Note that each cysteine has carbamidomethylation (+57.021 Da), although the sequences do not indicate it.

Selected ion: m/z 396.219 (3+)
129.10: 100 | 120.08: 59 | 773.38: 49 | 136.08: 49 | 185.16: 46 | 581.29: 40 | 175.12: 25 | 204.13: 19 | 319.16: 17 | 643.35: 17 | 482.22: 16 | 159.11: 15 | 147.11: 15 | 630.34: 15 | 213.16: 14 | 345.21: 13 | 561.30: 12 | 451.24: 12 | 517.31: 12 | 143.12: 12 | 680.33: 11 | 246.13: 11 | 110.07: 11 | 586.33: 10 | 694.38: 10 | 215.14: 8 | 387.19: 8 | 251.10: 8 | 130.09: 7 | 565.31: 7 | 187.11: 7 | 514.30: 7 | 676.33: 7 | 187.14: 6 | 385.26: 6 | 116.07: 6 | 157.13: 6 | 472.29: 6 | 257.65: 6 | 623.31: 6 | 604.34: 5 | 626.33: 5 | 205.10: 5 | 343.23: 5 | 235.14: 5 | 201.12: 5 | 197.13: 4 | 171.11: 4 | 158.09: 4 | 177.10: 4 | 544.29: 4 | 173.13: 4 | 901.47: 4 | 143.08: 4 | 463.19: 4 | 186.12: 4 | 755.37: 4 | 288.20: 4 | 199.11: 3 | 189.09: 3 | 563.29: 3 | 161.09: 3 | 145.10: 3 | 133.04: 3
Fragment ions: y1 175.12, y5 561.30, y6 676.33, y7 773.38, y7++ 387.19, y8 901.47, y8++ 451.24, y10++ 544.29, b2 187.11, y1-NH3 158.09, y7-H2O 755.37, a2 159.11
Match: VSVKPDGTLDR 99%
Modifications: none | Calculated monoisotopic mass: 1185.6354 Da | Explained intensity: 19% | Cleavages seen: 7 of 10 | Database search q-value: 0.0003 | Observed mass: 1185.635 Da

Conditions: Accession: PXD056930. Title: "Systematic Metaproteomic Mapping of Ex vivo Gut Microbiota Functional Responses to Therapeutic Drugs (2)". Proteins were subjected to digestion with trypsin. The instrument was Orbitrap Exploris 480, and the fragmentation method was HCD.